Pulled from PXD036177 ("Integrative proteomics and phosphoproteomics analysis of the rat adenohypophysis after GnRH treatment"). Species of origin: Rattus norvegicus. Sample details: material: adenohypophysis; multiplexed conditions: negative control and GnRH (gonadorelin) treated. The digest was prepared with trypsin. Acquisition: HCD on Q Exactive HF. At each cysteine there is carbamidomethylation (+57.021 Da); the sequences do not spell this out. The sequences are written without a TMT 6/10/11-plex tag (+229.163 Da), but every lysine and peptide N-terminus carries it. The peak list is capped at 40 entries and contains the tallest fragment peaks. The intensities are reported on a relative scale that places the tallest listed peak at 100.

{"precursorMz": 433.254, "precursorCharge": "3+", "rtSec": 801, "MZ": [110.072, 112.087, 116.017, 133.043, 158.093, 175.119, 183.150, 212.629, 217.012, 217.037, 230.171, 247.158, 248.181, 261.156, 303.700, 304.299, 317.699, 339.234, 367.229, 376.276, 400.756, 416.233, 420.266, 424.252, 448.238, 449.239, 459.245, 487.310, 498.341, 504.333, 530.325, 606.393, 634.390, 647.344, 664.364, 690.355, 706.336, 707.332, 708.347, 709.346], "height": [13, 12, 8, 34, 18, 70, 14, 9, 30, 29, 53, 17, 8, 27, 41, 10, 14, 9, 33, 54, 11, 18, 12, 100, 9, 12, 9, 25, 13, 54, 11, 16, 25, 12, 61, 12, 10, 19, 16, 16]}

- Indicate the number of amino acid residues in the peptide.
  Residue count: 7.

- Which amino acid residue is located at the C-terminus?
  That is lysine (K).

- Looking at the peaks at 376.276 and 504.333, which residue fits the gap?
  A gap of 128.057 fits glutamine (Q), residue mass 128.059.

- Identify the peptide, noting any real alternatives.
  * HGPICQK: confident

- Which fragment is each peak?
  110.072: imm. H
133.043: imm. C(cam)
212.629: b2++
230.171: cleaved tag
261.156: b3++
317.699: b4++
339.234: a1
367.229: b1
376.276: y1
424.252: b2
487.310: y2-NH3
504.333: y2
606.393: a4
634.390: b4
647.344: y3-NH3
664.364: y3

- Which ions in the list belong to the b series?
  b1, b2, b3 and b4.

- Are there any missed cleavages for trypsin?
  It has none.

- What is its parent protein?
  Zinc finger C2HC domain-containing protein 1A (Zc2hc1a, A0A8I6AU51), residues 96 to 102.